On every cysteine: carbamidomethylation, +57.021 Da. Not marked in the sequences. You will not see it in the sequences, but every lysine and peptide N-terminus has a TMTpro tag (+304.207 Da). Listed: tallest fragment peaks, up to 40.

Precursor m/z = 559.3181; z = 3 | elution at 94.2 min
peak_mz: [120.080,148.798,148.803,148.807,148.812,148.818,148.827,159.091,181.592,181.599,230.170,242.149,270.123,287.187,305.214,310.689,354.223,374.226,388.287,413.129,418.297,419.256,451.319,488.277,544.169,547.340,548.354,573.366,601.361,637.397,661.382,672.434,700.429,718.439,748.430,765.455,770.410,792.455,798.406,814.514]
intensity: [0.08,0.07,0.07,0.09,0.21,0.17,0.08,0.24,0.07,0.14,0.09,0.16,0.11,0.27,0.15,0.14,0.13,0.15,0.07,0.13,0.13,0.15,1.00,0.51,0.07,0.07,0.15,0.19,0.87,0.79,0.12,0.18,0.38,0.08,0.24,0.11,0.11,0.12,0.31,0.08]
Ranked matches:
#1 NS(ph)LVLQWK (near certain)
Modified residues: phosphorylation on S2
Molecular formula: C62[13C]14H125N14[15N]4O21P
Monoisotopic mass: 1674.9355 Da
Precursor error: -1.8 ppm
Explained intensity: 62%
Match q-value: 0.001
Ions assigned:
159.091 → imm. W
242.149 → internal-LQ
305.214 → intact tag
310.689 → y2-NH3++
419.256 → b1
451.319 → y1
488.277 → b2-H3PO4
601.361 → b3-H3PO4
637.397 → y2
700.429 → b4-H3PO4
748.430 → y3-NH3
765.455 → y3
770.410 → a4
798.406 → b4

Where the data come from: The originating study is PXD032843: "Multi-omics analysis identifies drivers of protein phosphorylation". Sample source (organism): Mus musculus. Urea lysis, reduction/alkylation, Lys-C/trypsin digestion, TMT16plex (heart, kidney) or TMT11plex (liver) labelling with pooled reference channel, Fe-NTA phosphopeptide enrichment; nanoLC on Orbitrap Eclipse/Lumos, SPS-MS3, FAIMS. The sample: strain: Collaborative Cross strains (mixed in multiplex); material: heart; treatment: fasted 6 hours; extract: Fe-NTA phosphopeptide enrichment; multiplexed samples: male and female mice of 58 Collaborative Cross strains plus pooled reference. Digestion: trypsin. Fragmented by HCD.